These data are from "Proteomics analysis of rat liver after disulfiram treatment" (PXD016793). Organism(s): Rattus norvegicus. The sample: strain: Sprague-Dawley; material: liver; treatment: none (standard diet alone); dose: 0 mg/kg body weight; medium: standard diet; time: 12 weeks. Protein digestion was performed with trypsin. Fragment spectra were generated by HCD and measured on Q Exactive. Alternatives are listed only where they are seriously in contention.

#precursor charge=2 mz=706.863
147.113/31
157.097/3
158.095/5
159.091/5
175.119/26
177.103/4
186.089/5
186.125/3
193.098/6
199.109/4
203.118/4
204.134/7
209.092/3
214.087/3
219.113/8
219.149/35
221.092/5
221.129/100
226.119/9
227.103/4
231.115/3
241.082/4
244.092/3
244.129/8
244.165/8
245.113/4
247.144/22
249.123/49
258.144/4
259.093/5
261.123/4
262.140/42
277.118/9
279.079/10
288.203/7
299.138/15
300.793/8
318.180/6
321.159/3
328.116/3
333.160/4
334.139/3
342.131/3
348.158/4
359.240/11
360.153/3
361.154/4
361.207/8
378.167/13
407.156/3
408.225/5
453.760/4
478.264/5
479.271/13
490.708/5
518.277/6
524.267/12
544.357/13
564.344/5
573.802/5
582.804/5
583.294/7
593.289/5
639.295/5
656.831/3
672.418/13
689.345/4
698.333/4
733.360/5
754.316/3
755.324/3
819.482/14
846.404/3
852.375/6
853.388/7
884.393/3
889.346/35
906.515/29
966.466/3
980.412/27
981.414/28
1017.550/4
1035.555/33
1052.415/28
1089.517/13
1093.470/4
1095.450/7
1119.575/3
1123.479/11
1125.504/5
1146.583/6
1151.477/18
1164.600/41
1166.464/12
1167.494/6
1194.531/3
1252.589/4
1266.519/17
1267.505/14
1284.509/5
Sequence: TFEESFQK[+57.0215]ALR, 0.90
Modified residues: carbamidomethylation on K8
Molecular formula: C63H97N17O20
Theoretical neutral mass: 1411.7096 Da
From protein: Carbamoyl-phosphate synthase [ammonia], mitochondrial (Cps1, P07756)
Species: Rattus norvegicus
Precursor neutral mass: 1411.711 Da
Residues the ladder does not order: T1-F2
Peaks accounted for: y1-17 (158.095), y1 (175.119), a2 (221.129), b2-18 (231.115), b2 (249.123), y2 (288.203), y3 (359.240), b3-18 (360.153), b3 (378.167), y7^2 (453.760), y8^2 (518.277), y4 (544.357), y9-18^2 (573.802), y9^2 (582.804), y5 (672.418), y6 (819.482), y7 (906.515), y8-18 (1017.550), y8 (1035.555), y9-18 (1146.583), y9 (1164.600)